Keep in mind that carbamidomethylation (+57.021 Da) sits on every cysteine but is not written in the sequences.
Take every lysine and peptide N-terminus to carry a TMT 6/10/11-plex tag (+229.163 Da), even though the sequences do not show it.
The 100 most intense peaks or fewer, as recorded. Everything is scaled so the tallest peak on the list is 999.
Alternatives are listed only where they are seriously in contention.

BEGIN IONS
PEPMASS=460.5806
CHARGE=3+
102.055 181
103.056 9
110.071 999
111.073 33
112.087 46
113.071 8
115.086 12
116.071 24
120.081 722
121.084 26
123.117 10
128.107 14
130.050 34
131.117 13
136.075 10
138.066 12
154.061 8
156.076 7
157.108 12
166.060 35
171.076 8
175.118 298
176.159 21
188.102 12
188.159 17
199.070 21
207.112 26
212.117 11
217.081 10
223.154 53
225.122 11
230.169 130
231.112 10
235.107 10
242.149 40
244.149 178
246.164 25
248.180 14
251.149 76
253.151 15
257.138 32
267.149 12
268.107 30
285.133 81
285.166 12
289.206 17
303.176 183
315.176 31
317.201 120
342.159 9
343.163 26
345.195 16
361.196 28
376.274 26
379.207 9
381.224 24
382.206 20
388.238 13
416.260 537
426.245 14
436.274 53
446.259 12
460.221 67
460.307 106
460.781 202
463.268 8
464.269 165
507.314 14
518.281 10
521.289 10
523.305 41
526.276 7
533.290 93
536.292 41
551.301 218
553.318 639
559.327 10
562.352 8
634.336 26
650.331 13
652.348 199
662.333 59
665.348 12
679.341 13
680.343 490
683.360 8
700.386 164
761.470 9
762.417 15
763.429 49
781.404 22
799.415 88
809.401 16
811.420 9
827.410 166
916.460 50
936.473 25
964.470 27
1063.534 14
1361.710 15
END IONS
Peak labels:
175.118  y1
303.176  y2
416.260  y3
553.318  y4
700.386  y5
916.460  y7
1063.534  y8
317.201  b1
464.269  b2
551.301  b3
680.343  b4
827.410  b5
964.470  b6
157.108  y1-H2O
285.166  y2-H2O
536.292  y4-NH3
683.360  y5-NH3
811.420  y6-H2O
446.259  b2-H2O
533.290  b3-H2O
662.333  b4-H2O
809.401  b5-H2O
289.206  a1
436.274  a2
523.305  a3
652.348  a4
799.415  a5
936.473  a6
199.070  internal SE-H2O
207.112  internal FS-CO
217.081  internal SE
223.154  internal HL-CO
235.107  internal FS
242.149  internal LQ
251.149  internal HL
257.138  internal FH-CO
285.133  internal FH
379.207  internal HLQ
526.276  internal FHLQ
102.055  imm. E
110.071  imm. H
112.087  imm. R-NH3
120.081  imm. F
230.169  whole tag
111.073  imm. H iso1
121.084  imm. F iso1
What it could be: {"SFSEFHLQR": "99%"}
Mods: only the fixed ones; Calculated mass: 1378.7196 Da; Matched intensity: 82%; Cleavages seen: 8 of 8; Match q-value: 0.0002; Organism: Nematostella vectensis; Order taken from the database: none

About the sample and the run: organism=Nematostella vectensis. Sample conditions: material: decellularized mesoglea (extracellular matrix). Proteolytic enzyme: trypsin. Analysis was carried out on Q Exactive.